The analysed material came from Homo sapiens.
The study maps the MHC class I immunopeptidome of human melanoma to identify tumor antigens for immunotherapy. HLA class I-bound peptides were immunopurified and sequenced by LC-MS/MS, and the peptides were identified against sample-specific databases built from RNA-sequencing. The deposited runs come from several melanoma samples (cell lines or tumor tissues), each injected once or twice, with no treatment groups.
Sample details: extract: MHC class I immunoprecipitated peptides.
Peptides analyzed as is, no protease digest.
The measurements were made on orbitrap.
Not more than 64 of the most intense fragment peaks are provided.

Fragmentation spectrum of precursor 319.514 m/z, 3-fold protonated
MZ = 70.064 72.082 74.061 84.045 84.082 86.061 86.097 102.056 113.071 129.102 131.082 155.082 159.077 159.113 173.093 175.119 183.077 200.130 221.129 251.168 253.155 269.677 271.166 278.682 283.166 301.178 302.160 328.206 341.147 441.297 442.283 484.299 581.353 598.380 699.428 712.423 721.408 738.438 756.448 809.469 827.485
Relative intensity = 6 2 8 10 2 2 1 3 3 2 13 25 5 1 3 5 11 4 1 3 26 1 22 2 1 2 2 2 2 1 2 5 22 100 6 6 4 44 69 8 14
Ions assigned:
m/z 70.064: immonium P
m/z 74.061: immonium T
m/z 84.045: immonium E-H2O
m/z 86.097: immonium L/I
m/z 102.056: a1+
m/z 131.082: int GT-CO
m/z 155.082: int PG
m/z 159.077: int GT
m/z 173.093: a2+
m/z 175.119: y1+
m/z 183.077: b2-H2O+
m/z 251.168: y4++
m/z 341.147: b4-H2O+
m/z 484.299: y4-NH3+
m/z 581.353: y5-NH3+
m/z 598.380: y5+
m/z 699.428: y6+
m/z 738.438: y7-H2O+
m/z 756.448: y7+
m/z 809.469: y8-H2O+
m/z 827.485: y8+
Peptide: EAGTPGRLR (99%)
Modified residues: none
Elemental formula: C39H69N15O13
Calculated monoisotopic mass: 955.5199 Da
Backbone bonds with an ion: 6 of 8
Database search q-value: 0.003
Neutral mass: 955.520 Da
Order taken from the database: G6-L8